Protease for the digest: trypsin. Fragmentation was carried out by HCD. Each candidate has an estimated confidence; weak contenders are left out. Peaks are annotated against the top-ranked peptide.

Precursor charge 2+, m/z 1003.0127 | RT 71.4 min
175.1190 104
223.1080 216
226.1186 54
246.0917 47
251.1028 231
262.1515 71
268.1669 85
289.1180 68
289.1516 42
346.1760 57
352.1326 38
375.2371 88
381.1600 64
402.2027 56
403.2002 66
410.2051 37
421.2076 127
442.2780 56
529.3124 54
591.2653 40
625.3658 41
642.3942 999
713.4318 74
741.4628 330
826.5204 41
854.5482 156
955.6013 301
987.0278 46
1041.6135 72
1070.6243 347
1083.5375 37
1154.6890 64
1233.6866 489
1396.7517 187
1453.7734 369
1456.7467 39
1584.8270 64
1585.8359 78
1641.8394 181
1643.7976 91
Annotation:
175.1190	y1
262.1515	y2
375.2371	y3
642.3942	y6
741.4628	y7
854.5482	y8
955.6013	y9
1070.6243	y10
1233.6866	y11
1396.7517	y12
1453.7734	y13
1584.8270	y14
1641.8394	y15
251.1028	b2
421.2076	b4
625.3658	y6-NH3
346.1760	b3-H2O
403.2002	b4-H2O
591.2653	b6-H2O
223.1080	a2
246.0917	internal GMG
268.1669	internal VPA
352.1326	internal MGY
1585.8359	y14 13C
What it could be:
- SYIGMGYYDTIVPAVISR - 99%
PTMs: none
Elemental formula: C92H141N21O27S
Cleavages seen: 14 of 17
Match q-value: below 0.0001
Residues the ladder does not order: S1-Y2, P13-V15